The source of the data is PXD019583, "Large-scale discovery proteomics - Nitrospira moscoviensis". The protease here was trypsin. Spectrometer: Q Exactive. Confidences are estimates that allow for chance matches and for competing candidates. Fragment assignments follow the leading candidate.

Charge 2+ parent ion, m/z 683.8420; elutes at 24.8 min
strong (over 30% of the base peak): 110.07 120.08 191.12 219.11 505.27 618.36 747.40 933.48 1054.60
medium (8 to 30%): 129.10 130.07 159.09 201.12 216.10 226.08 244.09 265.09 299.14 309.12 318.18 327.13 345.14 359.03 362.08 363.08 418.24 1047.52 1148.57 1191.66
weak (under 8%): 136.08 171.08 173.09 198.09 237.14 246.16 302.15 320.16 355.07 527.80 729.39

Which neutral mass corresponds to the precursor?
Result 1365.669 Da; calc: (m/z − 1.00728) × 2.

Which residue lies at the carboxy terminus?
Alanine, symbol A.

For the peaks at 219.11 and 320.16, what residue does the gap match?
The residue matching the gap of 101.05 is threonine (T), residue mass 101.05.

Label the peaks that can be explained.
246.16 [y2 +RA] | 418.24 [y4 +TA] | 505.27 [y5 +S] | 618.36 [y6 +L] | 747.40 [y7 +E] | 933.48 [y8 +W] | 1047.52 [y9 +N] | 1148.57 [y10 +T] | 219.11 [b2 +FA] | 320.16 [b3 +T] | 729.39 [y7-H2O] | 302.15 [b3-H2O] | 191.12 [a2] | 173.09 [internal-AT] | 198.09 [internal-TN-H2O] | 201.12 [internal-LS] | 216.10 [internal-TN] | 120.08 [immonium F] | 159.09 [immonium W]

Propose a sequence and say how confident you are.
FATNWELSTARA, very strong, 99%

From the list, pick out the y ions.
y2, y4, y5, y6, y7, y8, y9 and y10.

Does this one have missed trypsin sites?
Yes, 1: after R11.